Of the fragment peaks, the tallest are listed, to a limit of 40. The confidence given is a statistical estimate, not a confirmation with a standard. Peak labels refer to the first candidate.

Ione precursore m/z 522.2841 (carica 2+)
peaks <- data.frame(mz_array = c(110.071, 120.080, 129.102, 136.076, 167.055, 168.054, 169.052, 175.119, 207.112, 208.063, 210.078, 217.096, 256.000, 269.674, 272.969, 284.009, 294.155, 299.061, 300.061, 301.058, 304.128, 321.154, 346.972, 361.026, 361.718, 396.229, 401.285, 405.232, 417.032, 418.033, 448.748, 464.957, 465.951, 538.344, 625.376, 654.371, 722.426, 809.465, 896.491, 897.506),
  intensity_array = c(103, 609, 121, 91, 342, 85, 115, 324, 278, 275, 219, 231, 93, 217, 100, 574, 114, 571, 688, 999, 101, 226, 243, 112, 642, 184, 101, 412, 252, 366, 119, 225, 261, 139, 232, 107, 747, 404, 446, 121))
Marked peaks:
110.071: H immonium
120.080: F immonium
175.119: y1
207.112: a2
217.096: b2-18
269.674: y4(2+)
304.128: b3-18
361.718: y6(2+)
396.229: y7-18(2+)
401.285: y3
405.232: y7(2+)
448.748: y8(2+)
538.344: y4
625.376: y5
722.426: y6
809.465: y7
896.491: y8
ID: FSSPSHLLR (very high, 99%)
Modified residues: none
Chemical formula: C47H74N14O13
Calculated mass: 1042.5560 Da
Intensity explained: 46%
Cleavages seen: 7 of 8
Protein match: Tumor protein 63 (TP63, Q9H3D4)
Species: Homo sapiens
Measured neutral mass: 1042.554 Da
Order not shown by the fragments: none

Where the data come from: The biological source of the sample is Homo sapiens. The fragmentation method was HCD.